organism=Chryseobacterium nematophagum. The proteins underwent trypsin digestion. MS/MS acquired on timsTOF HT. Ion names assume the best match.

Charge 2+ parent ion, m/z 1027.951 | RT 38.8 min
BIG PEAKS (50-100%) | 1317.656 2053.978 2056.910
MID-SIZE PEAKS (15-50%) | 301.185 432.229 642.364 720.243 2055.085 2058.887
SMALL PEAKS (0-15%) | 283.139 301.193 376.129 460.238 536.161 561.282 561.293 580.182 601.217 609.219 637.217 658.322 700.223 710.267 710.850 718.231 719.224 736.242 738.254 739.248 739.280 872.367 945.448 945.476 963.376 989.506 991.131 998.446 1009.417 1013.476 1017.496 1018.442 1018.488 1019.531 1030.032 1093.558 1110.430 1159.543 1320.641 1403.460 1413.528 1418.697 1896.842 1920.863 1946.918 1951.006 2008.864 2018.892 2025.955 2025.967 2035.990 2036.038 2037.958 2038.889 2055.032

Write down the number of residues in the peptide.
Residue count: 19.

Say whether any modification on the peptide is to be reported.
Yes, the peptide carries carbamidomethylation on C3 and carbamidomethylation on C5.

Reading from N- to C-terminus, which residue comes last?
Lysine, symbol K.

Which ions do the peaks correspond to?
301.185 is y3, 376.129 is b4, 432.229 is y4, 536.161 is b5, 637.217 is b6, 642.364 is y6, 720.243 is b7-H2O, 738.254 is b7, 945.476 is y9, 963.376 is b9, 1110.430 is b10, 1317.656 is y12, 1413.528 is b13, 1418.697 is y13, 1896.842 is y17

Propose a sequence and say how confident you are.
ASC(cam)GC(cam)TTPQFSTDPIMPGK
Confidence: almost certain, 99%

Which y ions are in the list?
y3, y4, y6, y9, y12, y13 and y17.